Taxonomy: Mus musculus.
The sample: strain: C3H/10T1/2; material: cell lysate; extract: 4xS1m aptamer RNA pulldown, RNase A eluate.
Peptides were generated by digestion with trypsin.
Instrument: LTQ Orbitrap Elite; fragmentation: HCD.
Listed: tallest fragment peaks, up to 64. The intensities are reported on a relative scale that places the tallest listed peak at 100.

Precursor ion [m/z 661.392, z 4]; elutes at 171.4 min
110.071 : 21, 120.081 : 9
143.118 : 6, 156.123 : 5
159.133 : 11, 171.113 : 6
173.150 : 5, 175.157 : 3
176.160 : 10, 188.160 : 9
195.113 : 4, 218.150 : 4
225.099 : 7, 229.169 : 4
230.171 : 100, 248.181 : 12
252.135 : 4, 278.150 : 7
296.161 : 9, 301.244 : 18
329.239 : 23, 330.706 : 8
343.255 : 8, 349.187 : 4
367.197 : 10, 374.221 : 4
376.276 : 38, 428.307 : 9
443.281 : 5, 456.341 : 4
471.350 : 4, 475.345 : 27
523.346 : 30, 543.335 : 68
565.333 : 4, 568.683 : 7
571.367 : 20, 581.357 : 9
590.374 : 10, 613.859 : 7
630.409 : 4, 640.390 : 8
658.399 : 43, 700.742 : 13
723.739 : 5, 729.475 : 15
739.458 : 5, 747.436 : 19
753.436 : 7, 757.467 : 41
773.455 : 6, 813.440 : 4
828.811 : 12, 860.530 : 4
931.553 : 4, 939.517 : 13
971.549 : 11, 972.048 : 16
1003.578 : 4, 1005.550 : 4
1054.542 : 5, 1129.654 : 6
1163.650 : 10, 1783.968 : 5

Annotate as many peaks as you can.
376.276 = y1 +K[+229.1629]; 475.345 = y2 +V; 590.374 = y3 +D; 753.436 = y4 +Y; 939.517 = y5 +W; 1054.542 = y6 +D; 700.742 = y11^3; 329.239 = b1 +[+229.1629]-V; 428.307 = b2 +V; 543.335 = b3 +D; 640.390 = b4 +P; 568.683 = b9^3; 301.244 = a1; 120.081 = imm F; 230.171 = whole tag

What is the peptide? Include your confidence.
[+229.1629]-VVDPFSK[+229.1629]K[+229.1629]DWYDVK[+229.1629], probability 0.99

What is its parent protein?
Small ribosomal subunit protein eS1 (Rps3a, P97351), residues 21 to 34 (not unique: other genes encoding it, 1).

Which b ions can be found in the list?
b1, b2, b3, b4 and b9.

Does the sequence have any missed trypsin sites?
2, on the C-terminal side of K7 and K8.

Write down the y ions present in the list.
y1, y2, y3, y4, y5, y6 and y11.